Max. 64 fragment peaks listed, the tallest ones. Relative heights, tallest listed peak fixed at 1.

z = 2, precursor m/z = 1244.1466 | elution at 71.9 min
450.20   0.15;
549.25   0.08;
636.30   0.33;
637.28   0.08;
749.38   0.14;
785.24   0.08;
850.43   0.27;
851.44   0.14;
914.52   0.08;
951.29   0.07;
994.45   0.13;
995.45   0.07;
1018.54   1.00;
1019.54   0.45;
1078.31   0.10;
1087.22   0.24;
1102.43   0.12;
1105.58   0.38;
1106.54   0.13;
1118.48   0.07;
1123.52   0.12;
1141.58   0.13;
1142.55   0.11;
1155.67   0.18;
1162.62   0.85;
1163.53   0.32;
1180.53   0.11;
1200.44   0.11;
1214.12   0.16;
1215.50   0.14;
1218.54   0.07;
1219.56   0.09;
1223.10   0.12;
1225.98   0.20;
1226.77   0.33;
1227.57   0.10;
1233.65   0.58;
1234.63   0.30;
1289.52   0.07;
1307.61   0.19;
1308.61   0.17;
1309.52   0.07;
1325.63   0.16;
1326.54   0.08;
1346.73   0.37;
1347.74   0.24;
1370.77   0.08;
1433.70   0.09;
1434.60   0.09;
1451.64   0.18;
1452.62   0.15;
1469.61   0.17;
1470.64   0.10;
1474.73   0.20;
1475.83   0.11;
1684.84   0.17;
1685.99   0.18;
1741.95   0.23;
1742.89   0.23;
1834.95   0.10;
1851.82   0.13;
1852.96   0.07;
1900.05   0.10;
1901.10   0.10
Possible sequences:
#1 ADQWSGTGPLQLAGSPATLSVFAGR, probability 99%
Modifications: none
Chemical formula: C110H171N31O35
Monoisotopic mass: 2486.2554 Da
Error: +9.3 ppm
Intensity explained: 75%
Taxon: Acidithiobacillus caldus
Peak annotations: 450.20 [y4]; 549.25 [y5]; 636.30 [y6]; 637.28 [y6 iso1]; 749.38 [y7]; 785.24 [b8-H2O]; 850.43 [y8]; 851.44 [y8 iso1]; 1018.54 [y10]; 1019.54 [y10 iso1]; 1087.22 [y22++]; 1105.58 [y11]; 1106.54 [y11 iso1]; 1123.52 [b11-H2O]; 1141.58 [b11]; 1142.55 [b11 iso1]; 1162.62 [y12]; 1163.53 [y12 iso1]; 1233.65 [y13]; 1234.63 [y13 iso1]; 1307.61 [b13-H2O]; 1325.63 [b13]; 1326.54 [b13 iso1]; 1346.73 [y14]; 1347.74 [y14 iso1]; 1451.64 [b15-H2O]; 1469.61 [b15]; 1470.64 [b15 iso1]; 1474.73 [y15]; 1475.83 [y15 iso1]; 1684.84 [y17]; 1685.99 [y17 iso1]; 1741.95 [y18]; 1742.89 [y18 iso1]; 1834.95 [b19-NH3]; 1851.82 [b19]; 1852.96 [b19 iso1]; 1900.05 [y20]; 1901.10 [y20 iso1]

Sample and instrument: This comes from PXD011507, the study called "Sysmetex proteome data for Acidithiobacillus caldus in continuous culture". The material is from Acidithiobacillus caldus. Acetone-precipitated proteins dissolved in urea/thiourea, reduced with DTT, alkylated with iodoacetamide, digested with LysC then trypsin, desalted on STAGE tips; nano-LC with a 180 min gradient, Orbitrap MS/MS, positive mode, data-dependent acquisition. Sample details: strain: DSM 8584; genome: GCF_000175575.2; setting: axenic continuous culture, 38 °C; medium: Mackintosh basal salt medium with 5 mM potassium tetrathionate, pH 2.0. Proteins were subjected to digestion with trypsin. Fragmentation: CID; instrument: LTQ Orbitrap Elite. Fragment masses are of low resolution, good to about 0.5 m/z.